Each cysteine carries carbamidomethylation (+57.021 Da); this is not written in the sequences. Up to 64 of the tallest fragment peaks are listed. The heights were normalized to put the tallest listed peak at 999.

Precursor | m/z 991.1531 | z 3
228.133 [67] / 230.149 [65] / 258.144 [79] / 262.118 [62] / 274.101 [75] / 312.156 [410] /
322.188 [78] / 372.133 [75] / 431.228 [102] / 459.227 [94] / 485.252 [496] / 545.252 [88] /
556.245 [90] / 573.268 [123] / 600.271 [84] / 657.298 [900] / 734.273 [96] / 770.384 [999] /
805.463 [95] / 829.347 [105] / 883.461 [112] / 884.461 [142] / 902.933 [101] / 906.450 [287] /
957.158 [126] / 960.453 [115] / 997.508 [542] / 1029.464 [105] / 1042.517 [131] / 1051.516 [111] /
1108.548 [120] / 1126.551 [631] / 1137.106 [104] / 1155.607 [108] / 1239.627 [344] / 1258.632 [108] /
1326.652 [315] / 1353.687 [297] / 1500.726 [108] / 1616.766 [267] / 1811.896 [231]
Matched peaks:
228.133: internal NL
262.118: internal FN
274.101: b3
312.156: internal PVD
322.188: y2
485.252: y3
573.268: internal PVDFN
600.271: y4
657.298: y5
734.273: b7
770.384: y6
829.347: b8-H2O
883.461: y7
906.450: y15++
960.453: b9
997.508: y8
1029.464: b10-H2O
1108.548: y9-H2O
1126.551: y9
1239.627: y10
1353.687: y11
1500.726: y12
1811.896: y15
Suggested sequence: SDAACQTLLSLPVDFNLENILGDYFR
ID confidence: confident
Modifications: only the fixed ones
Precursor mass error: -2.0 ppm
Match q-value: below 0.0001
Protein: Protein aurora borealis (BORA, Q6PGQ7)
Protein's organism: Homo sapiens
Observed mass: 2970.437 Da

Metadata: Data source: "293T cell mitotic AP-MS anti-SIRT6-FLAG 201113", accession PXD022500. Material from Homo sapiens was analysed. Sample conditions: strain: HEK293T; material: cells; treatment: paclitaxel (mitotic arrest); time: mitosis; medium: DMEM with 10% fetal bovine serum; extract: anti-FLAG immunoprecipitation, in-gel digest. Proteins were proteolysed with trypsin. MS/MS on Q Exactive HF, fragmentation by HCD.